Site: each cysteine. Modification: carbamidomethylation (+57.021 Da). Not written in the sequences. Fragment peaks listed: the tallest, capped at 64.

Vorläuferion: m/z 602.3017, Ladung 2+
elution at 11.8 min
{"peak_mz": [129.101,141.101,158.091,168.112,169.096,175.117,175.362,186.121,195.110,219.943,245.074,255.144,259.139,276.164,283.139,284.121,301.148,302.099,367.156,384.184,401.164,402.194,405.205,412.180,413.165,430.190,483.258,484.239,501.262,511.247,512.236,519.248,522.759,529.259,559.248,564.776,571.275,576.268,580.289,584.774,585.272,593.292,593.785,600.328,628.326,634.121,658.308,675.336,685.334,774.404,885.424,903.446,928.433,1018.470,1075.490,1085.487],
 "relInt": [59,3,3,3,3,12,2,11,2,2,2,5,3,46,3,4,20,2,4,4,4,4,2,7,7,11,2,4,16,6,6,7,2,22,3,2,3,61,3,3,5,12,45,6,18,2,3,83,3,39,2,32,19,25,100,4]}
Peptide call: KGDEVVGNETR (confidence 99%)
Modifications: none
Chemical formula: C48H82N16O20
Calculated mass: 1202.5891 Da
Intensity explained: 85%
Cleavages seen: 10 of 10
Residues the ladder does not order: none
Fragment matches:
- 1075.49: y10
- 675.34: y6
- 576.27: y5
- 276.16: y2
- 593.79: prec-17^2
- 774.40: y7
- 903.45: y8
- 1018.47: y9
- 529.26: b5
- 301.15: b3
- 928.43: b9
- 628.33: b6
- 501.26: a5
- 175.12: y1
- 593.29: prec-18^2
- 186.12: b2
- 430.19: b4
- 412.18: b4-18
- 519.25: y4
- 413.17: b4-17
- 600.33: a6
- 512.24: b5-17
- 511.25: b5-18
- 284.12: b3-17
- 402.19: a4
- 401.16: int GDEV
- 168.11: b2-18
- 283.14: b3-18
- 169.10: b2-17
- 158.09: y1-17
- 658.31: y6-17
- 259.14: y2-17
- 559.25: y5-17
- 245.07: int DE
- 405.21: y3

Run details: The protease used was trypsin. The peptide ions were fragmented by HCD; the mass spectrometer was Orbitrap Exploris 480.